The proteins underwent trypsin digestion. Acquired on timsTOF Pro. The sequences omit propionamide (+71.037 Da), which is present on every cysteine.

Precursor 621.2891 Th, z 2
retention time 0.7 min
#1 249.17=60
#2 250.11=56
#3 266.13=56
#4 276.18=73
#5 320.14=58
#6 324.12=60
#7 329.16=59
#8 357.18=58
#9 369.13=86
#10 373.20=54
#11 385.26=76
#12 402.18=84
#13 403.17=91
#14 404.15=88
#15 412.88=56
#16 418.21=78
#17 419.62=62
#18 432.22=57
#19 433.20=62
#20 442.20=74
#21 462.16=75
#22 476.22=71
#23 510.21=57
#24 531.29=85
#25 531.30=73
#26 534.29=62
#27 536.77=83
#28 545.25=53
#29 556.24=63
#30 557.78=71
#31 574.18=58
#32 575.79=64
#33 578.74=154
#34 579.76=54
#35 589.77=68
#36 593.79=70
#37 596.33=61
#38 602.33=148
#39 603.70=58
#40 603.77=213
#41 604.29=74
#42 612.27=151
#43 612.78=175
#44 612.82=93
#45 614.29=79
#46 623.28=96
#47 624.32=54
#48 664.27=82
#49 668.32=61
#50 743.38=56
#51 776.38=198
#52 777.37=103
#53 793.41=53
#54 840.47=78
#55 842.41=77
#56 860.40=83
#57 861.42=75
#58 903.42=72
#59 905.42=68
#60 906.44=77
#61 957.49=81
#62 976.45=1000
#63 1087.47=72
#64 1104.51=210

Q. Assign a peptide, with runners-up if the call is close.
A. HQAECALNER [0.99]

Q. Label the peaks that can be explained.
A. b2 = 266.13, b3-NH3 = 320.14, internal-LNE = 357.18, y3 = 418.21, y4 = 531.29, y5 = 602.33, prec-NH3++ = 612.78, y6 = 776.38, y7 = 905.42, y8 = 976.45, y9-NH3 = 1087.47, y9 = 1104.51

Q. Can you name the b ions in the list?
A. b2.